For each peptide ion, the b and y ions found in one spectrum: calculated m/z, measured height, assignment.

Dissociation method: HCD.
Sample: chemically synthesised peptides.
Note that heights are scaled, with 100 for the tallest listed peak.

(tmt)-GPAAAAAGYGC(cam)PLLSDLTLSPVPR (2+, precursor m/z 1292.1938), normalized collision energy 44
175.119/16 [y1];272.172/30 [y2];287.192/52 [b1];384.244/13 [b2];455.282/79 [b3];468.293/31 [y4];
526.319/100 [b4];555.325/16 [y5];597.356/81 [b5];668.393/63 [b6];739.430/32 [b7];769.457/8 [y7];
796.451/38 [b8];882.541/76 [y8];959.515/12 [b9];997.568/7 [y9];1016.536/14 [b10];1084.600/8 [y10];
1176.567/19 [b11];1197.684/6 [y11];1310.768/2 [y12];1386.704/2 [b13];1407.821/12 [y13];1567.851/2 [y14];
1624.873/6 [y15];1787.936/2 [y16];1844.958/3 [y17];1915.995/2 [y18];1987.032/2 [y19]

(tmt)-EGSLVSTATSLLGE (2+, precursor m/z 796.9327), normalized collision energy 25
148.060/24 [y1];205.082/29 [y2];318.166/76 [y3];431.250/24 [y4];518.282/12 [y5];616.350/24 [b4];
619.330/6 [y6];690.367/6 [y7];715.419/100 [b5];802.451/24 [b6];903.498/24 [b7];974.536/47 [b8];
1075.583/35 [b9];1162.615/35 [b10];1275.699/47 [b11]

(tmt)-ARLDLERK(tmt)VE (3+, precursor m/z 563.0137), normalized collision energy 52
148.060/31 [y1];229.158/37 [b2(2+)];301.207/71 [b1];343.213/86 [b4(2+)];457.308/54 [b2];501.811/14 [y6(2+)];
542.327/20 [b7(2+)];570.393/26 [b3];604.387/49 [y3];685.419/100 [b4];798.503/20 [b5];927.546/57 [b6];
1083.647/40 [b7]

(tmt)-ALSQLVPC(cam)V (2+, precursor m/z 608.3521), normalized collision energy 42
278.117/57 [y2];301.207/18 [b1];375.170/48 [y3];414.291/21 [b2];501.323/24 [b3];629.382/100 [b4];
742.466/54 [b5];841.534/7 [b6]

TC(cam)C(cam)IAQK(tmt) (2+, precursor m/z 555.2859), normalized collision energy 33
262.086/26 [b2];376.276/39 [y1];422.116/26 [b3];424.747/6 [y5(2+)];504.334/39 [y2];504.762/3 [y6(2+)];
535.200/4 [b4];575.371/100 [y3];606.237/3 [b5];688.456/27 [y4];848.486/33 [y5]

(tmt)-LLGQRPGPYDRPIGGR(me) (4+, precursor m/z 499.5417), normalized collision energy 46
189.135/35 [y1];246.156/5 [y2];257.161/7 [y5(2+)];303.178/46 [y3];335.211/39 [y6(2+)];343.254/64 [b1];
399.263/11 [b5(2+)];416.262/30 [y4];456.338/35 [b2];474.257/7 [y8(2+)];476.301/49 [b7(2+)];513.314/100 [y5];
513.360/29 [b3];522.783/13 [y9(2+)];524.827/3 [b8(2+)];551.294/20 [y10(2+)];551.638/5 [y15(3+)];599.820/47 [y11(2+)];
641.418/16 [b4];663.872/20 [b10(2+)];669.415/5 [y6];1198.633/3 [y11]

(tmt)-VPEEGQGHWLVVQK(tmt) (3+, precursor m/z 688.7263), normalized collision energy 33
329.239/27 [b1];376.276/25 [y1];504.334/42 [y2];532.272/100 [b8(2+)];555.334/6 [b3];569.850/4 [y7(2+)];
598.361/1 [y8(2+)];603.403/60 [y3];625.312/63 [b9(2+)];681.854/49 [b10(2+)];684.377/7 [b4];690.901/2 [y10(2+)];
702.471/55 [y4];731.388/21 [b11(2+)];741.398/3 [b5];755.422/1 [y11(2+)];780.922/3 [b12(2+)];815.555/38 [y5];
844.952/1 [b13(2+)];868.470/11 [y13(2+)];869.457/12 [b6];926.478/25 [b7];1001.635/15 [y6];1063.537/7 [b8]

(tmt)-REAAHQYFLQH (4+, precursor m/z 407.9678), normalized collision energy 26
156.077/47 [y1];193.639/1 [b1(2+)];265.487/6 [b5(3+)];272.648/4 [y4(2+)];284.135/6 [y2];308.173/32 [b6(3+)];
329.198/5 [b4(2+)];354.179/2 [y5(2+)];362.528/13 [b7(3+)];397.219/18 [y3];397.727/100 [b5(2+)];411.551/8 [b8(3+)];
418.208/2 [y6(2+)];449.245/2 [b9(3+)];461.756/47 [b6(2+)];491.932/2 [b10(3+)];543.288/26 [b7(2+)];544.288/27 [y4];
616.822/26 [b8(2+)];657.388/4 [b4];673.364/14 [b9(2+)];707.351/10 [y5];794.447/2 [b5]